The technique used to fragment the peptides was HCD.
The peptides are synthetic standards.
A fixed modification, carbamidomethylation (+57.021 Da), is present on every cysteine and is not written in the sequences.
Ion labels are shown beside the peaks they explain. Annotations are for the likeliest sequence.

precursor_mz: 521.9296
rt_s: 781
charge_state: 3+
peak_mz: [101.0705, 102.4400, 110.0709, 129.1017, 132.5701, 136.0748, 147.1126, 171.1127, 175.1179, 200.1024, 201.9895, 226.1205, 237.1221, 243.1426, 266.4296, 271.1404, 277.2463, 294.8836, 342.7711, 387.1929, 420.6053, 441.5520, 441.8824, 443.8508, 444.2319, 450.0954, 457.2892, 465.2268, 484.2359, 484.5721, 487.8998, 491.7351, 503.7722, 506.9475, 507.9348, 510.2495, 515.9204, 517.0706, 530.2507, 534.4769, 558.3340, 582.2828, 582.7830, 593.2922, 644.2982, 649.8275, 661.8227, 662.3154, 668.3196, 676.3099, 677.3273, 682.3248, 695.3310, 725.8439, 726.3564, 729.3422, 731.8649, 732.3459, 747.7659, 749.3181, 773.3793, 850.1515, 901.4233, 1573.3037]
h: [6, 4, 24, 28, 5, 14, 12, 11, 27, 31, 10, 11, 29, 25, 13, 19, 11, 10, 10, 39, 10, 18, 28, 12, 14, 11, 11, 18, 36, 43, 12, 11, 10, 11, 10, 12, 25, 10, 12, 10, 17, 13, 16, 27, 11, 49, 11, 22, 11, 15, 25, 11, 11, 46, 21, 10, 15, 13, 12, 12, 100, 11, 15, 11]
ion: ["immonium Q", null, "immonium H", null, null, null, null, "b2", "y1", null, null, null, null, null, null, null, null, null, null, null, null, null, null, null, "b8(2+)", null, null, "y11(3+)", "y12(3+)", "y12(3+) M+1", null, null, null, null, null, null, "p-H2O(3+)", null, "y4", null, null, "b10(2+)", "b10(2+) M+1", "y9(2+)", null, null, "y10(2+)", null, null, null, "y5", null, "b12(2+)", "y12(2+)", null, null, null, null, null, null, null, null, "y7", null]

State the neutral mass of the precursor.
First m/z − 1.00728, then × 3: 1562.767 Da.

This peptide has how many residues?
Number of residues: 13.

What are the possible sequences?
  LGAHQRSHFEPER, 99%